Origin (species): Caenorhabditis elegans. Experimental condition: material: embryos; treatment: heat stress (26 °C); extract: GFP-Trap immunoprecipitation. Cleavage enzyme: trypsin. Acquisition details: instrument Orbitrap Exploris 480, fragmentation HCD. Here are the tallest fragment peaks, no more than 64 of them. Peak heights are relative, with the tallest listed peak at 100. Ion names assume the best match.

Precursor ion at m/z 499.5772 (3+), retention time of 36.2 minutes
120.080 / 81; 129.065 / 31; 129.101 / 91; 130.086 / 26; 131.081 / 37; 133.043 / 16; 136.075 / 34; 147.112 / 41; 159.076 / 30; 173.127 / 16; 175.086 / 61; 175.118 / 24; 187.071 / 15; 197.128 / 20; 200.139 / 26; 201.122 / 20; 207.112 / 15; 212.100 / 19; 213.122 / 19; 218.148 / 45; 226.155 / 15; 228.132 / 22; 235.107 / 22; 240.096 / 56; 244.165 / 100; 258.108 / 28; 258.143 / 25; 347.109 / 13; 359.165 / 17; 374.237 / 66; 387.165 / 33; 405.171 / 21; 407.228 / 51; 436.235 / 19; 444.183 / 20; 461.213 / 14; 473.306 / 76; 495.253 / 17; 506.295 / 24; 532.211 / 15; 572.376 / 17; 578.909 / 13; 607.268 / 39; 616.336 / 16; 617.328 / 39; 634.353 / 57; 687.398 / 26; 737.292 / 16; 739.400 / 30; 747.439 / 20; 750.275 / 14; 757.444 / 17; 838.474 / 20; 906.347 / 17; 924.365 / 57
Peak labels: 120.08: immonium F, 129.10: y1-H2O+, 130.09: y1-NH3+, 133.04: immonium C(cam), 136.08: immonium Y, 147.11: y1+, 226.16: y2-H2O+, 240.10: b2-H2O+, 244.17: y2+, 258.11: b2+, 387.17: b3-H2O+, 405.17: b3+, 407.23: y3+, 444.18: b4-H2O+, 506.30: y4+, 617.33: y5-NH3+, 634.35: y5+, 747.44: y6+, 750.28: b6+
Putative IDs:
- EQFGC[Carbamidomethyl]QIQVYPK [very strong, 99%]
Calculated monoisotopic mass: 1495.7129 Da; Share of listed intensity explained: 45%; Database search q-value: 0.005; From protein: K Homology domain-containing protein (nova-1, A0A4V0ILI5); Residues: 165-176; Taxon: Caenorhabditis elegans; Order not fixed by the main ion series: E1-Q2, G4-Q6